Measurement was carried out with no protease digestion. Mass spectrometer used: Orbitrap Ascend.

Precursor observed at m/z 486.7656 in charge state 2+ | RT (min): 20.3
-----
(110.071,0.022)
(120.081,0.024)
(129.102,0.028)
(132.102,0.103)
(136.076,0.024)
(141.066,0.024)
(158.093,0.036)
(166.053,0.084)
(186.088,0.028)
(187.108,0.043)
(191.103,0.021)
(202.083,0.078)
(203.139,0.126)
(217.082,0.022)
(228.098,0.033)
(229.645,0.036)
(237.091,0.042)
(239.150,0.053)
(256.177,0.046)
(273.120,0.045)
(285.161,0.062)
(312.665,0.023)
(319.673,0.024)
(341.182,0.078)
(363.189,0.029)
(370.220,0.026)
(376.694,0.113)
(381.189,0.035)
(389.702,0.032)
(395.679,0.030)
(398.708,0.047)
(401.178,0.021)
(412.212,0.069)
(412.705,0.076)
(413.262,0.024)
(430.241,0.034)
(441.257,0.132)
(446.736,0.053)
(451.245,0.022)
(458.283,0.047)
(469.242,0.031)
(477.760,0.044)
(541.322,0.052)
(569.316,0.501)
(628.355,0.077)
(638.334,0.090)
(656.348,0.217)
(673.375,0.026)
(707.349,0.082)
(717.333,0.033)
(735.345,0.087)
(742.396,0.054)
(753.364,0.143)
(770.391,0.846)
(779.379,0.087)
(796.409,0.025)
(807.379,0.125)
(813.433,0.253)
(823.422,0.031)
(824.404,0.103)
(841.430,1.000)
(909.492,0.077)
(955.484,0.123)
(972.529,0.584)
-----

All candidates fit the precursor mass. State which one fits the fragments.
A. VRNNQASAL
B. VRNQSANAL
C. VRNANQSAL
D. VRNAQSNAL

D.

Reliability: near certain, 99%
Fragment assignments: y1 = 132.10, int NA-CO = 158.09, int NA = 186.09, int SN = 202.08, y2 = 203.14, b2-NH3 = 239.15, b2 = 256.18, int SNA = 273.12, b5++ = 285.16, b6-H2O++ = 319.67, b3 = 370.22, b7-H2O++ = 376.69, int NAQS = 401.18, b8-H2O++ = 412.21, b8-NH3++ = 412.71, a4 = 413.26, b4 = 441.26, p-H2O++ = 477.76, a5 = 541.32, b5 = 569.32, a6 = 628.36, b6-H2O = 638.33, b6 = 656.35, a7 = 742.40, b7-NH3 = 753.36, b7 = 770.39, a8 = 813.43, b8-H2O = 823.42, b8-NH3 = 824.40, b8 = 841.43, p = 972.53